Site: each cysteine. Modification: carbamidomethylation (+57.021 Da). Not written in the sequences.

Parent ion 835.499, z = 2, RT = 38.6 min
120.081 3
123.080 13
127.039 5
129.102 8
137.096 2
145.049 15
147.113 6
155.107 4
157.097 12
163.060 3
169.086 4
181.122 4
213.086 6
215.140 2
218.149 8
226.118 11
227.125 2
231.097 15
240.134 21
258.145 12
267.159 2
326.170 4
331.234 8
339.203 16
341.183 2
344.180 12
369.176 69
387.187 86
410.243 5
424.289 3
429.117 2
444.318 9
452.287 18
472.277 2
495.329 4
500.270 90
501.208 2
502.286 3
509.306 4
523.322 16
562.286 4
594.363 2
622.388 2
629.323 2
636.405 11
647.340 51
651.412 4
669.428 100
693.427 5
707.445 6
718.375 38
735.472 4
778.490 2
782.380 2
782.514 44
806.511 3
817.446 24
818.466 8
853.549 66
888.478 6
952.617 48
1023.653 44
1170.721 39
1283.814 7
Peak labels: y1 = 147.11; y2 = 218.15; y3 = 331.23; y4 = 444.32; y6 = 669.43; y7 = 782.51; y8 = 853.55; y9 = 952.62; y10 = 1023.65; y11 = 1170.72; y12 = 1283.81; b1 = 157.10; b2 = 258.15; b3 = 387.19; b4 = 500.27; b5 = 647.34; b6 = 718.38; b7 = 817.45; b8 = 888.48; b2-H2O = 240.13; b3-H2O = 369.18; b5-H2O = 629.32; a1 = 129.10; a4 = 472.28; internal-TE-H2O = 213.09; internal-PQ = 226.12; internal-TE = 231.10; internal-TEL-H2O = 326.17; internal-LPQ = 339.20; internal-TEL = 344.18; internal-LPQL = 452.29; internal-PQLLA = 523.32; imm F = 120.08
Candidate: (carb)-ITELFAVALPQLLAK 99%
Theoretical neutral mass: 1668.9814 Da; Share of listed intensity explained: 87%; Protein: Cohesin subunit SA-2 (STAG2, Q8N3U4); Protein positions: 563-577; Neutral mass: 1668.983 Da

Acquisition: Organism(s): Homo sapiens. Digestion enzyme: trypsin. MS2 fragmentation method: HCD.